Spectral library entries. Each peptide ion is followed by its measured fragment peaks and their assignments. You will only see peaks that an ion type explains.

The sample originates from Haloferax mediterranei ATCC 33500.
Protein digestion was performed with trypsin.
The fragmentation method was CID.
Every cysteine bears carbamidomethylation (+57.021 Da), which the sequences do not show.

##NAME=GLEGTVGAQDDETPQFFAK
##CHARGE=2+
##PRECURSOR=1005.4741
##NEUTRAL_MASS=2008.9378
|| m/e || Abund || assignment ||
|| 101.070 || 183 || Q immonium ||
|| 147.110 || 381 || y1 ||
|| 218.147 || 549 || y2 ||
|| 300.159 || 290 || b3 ||
|| 440.215 || 814 || b5-H2O ||
|| 458.233 || 232 || b5 ||
|| 512.282 || 283 || y4 ||
|| 529.293 || 128 || a6 ||
|| 539.287 || 999 || b6-H2O ||
|| 557.288 || 365 || b6 ||
|| 596.303 || 245 || b7-H2O ||
|| 667.335 || 232 || b8-H2O ||
|| 737.395 || 956 || y6 ||
|| 813.399 || 194 || b9 ||
|| 838.435 || 207 || y7 ||
|| 920.440 || 257 || y17++ ||
|| 976.969 || 158 || y18++ ||
|| 1197.537 || 397 || y10 ||
|| 1273.561 || 246 || b13 ||
|| 1325.588 || 454 || y11 ||
|| 1396.629 || 179 || y12 ||
|| 1453.662 || 474 || y13 ||
|| 1552.725 || 154 || y14 ||
|| 1553.731 || 177 || y14 isotope ||
Chance of being right: 99%